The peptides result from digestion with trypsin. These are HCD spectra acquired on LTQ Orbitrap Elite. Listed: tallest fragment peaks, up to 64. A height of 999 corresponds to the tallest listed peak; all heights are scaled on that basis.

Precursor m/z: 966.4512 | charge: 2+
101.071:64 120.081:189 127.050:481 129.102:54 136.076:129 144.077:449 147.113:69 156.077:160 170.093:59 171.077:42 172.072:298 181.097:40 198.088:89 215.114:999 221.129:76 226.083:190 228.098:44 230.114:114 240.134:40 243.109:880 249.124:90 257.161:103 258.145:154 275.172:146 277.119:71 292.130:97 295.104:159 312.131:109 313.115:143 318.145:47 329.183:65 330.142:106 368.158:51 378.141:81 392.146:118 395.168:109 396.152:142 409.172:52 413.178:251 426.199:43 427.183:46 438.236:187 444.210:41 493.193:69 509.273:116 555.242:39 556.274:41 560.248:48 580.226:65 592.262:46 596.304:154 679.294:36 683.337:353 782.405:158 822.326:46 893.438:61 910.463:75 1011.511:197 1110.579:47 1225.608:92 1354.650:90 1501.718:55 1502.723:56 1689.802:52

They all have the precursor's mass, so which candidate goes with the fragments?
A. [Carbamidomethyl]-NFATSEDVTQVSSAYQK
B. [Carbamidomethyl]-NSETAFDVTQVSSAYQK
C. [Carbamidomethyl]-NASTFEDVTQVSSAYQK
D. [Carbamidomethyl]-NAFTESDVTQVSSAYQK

C fits best. Ion types: b and y; matched: 14 for A, 13 for B, 18 for C and 15 for D.

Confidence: highly likely
Matched peaks: 101.071 imm(Q); 120.081 imm(F); 129.102 y1-H2O; 136.076 imm(Y); 144.077 a1; 147.113 y1; 172.072 b1; 215.114 a2; 221.129 int(TF-CO); 226.083 b2-NH3; 230.114 int(TQ); 243.109 b2; 249.124 int(TF); 257.161 y2-H2O; 258.145 y2-NH3; 275.172 y2; 277.119 int(FE); 292.130 int(YQ); 312.131 b3-H2O; 313.115 b3-NH3; 329.183 int(VTQ); 330.142 b3; 392.146 int(FED); 409.172 int(SSAY); 413.178 b4-H2O; 438.236 y3; 444.210 int(DVTQ); 493.193 int(TFED); 509.273 y4; 560.248 b5-H2O; 596.304 y5; 683.337 y6; 782.405 y7; 822.326 b7; 893.438 y8-NH3; 910.463 y8; 1011.511 y9; 1110.579 y10; 1225.608 y11; 1354.650 y12; 1501.718 y13; 1502.723 y13 isotope; 1689.802 y15